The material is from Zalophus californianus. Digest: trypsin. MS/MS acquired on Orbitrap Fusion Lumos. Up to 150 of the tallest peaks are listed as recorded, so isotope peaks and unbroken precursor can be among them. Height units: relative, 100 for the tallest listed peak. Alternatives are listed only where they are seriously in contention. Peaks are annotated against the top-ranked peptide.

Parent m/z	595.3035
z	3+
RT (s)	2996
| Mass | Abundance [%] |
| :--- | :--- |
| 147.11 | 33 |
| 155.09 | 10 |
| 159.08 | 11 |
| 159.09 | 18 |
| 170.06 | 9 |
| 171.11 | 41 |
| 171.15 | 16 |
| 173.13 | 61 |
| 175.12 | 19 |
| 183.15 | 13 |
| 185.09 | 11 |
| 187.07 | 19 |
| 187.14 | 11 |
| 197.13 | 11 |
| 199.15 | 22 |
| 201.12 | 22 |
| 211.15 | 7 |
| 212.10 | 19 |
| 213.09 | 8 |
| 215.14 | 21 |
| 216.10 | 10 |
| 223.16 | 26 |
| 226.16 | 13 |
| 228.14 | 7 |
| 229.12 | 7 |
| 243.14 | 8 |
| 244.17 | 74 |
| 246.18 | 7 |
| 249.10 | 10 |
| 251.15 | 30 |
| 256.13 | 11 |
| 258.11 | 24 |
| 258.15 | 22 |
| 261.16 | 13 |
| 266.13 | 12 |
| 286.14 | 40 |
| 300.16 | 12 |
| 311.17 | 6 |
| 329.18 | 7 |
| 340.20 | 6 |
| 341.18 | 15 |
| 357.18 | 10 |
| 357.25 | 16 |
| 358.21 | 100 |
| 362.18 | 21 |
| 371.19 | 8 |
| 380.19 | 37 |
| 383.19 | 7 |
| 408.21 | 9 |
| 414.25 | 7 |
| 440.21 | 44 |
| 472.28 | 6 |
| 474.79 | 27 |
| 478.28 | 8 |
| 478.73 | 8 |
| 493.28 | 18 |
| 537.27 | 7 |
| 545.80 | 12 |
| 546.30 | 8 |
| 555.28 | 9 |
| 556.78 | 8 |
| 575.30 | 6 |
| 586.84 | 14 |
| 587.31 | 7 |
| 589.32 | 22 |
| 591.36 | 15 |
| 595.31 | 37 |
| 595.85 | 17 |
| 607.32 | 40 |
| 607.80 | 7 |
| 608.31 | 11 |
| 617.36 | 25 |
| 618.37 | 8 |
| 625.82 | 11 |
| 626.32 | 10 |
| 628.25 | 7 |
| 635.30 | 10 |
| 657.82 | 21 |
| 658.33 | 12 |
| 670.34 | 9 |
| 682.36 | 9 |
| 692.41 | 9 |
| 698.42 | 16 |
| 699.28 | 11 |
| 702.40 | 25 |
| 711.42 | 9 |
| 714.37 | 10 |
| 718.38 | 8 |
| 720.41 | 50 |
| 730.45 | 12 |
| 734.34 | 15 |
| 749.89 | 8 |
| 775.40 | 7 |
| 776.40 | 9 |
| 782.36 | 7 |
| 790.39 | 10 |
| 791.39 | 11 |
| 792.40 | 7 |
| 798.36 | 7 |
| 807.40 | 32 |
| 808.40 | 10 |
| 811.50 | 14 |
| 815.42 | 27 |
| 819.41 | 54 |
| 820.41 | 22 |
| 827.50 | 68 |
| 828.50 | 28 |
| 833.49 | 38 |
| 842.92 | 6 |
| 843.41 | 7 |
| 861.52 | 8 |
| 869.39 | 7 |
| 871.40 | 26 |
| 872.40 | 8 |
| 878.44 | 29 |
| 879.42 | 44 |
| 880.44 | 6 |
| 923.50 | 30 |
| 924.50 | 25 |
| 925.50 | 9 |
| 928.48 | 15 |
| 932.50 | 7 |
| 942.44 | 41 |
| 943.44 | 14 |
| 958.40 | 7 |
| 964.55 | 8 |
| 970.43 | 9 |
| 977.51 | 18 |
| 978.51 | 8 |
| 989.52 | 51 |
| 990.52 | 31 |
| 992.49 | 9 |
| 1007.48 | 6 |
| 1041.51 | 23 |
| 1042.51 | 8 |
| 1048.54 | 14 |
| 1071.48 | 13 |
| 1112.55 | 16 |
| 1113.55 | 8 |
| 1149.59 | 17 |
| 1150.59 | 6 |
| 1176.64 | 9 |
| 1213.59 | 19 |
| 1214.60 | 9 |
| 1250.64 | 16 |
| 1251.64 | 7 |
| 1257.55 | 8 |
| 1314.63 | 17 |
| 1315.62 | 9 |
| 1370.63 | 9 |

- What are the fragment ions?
  147.11 y1, 244.17 y2, 357.25 y3, 472.28 y4, 587.31 y5, 734.34 y6, 871.40 y7, 942.44 y8, 1041.51 y9, 1112.55 y10, 556.78 y10(2+), 1213.59 y11, 1314.63 y12, 657.82 y12(2+), 714.37 y13(2+), 749.89 y14(2+), 807.40 y15(2+), 842.92 y16(2+), 171.11 b2, 286.14 b3, 357.18 b4, 226.16 y2-18, 670.34 y6-64, 878.44 y8-64, 977.51 y9-64, 1048.54 y10-64, 1149.59 y11-64, 1250.64 y12-64, 625.82 y12-64(2+), 682.36 y13-64(2+), 775.40 y15-64(2+), 258.15 a3, 329.18 a4, 258.11 internal ADA, 300.16 internal DAL, 371.19 internal ADAL, 626.32 y12-64(2+) isotope, 658.33 y12(2+) isotope, 872.40 y7 isotope, 943.44 y8 isotope, 978.51 y9-64 isotope, 1042.51 y9 isotope, 1113.55 y10 isotope, 1150.59 y11-64 isotope, 1214.60 y11 isotope, 1251.64 y12-64 isotope

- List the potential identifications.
  VADALTTAVAHM(ox)DDLPK 99%
Further peaks fit a co-eluting peptide: ELHINLIPNK, 2+, precursor 595.85. Ions: 243.14 b2, 261.16 y2, 358.21 y3, 380.19 b3, 493.28 b4, 698.42 y6, 720.41 b6, 811.50 y7, 833.49 b7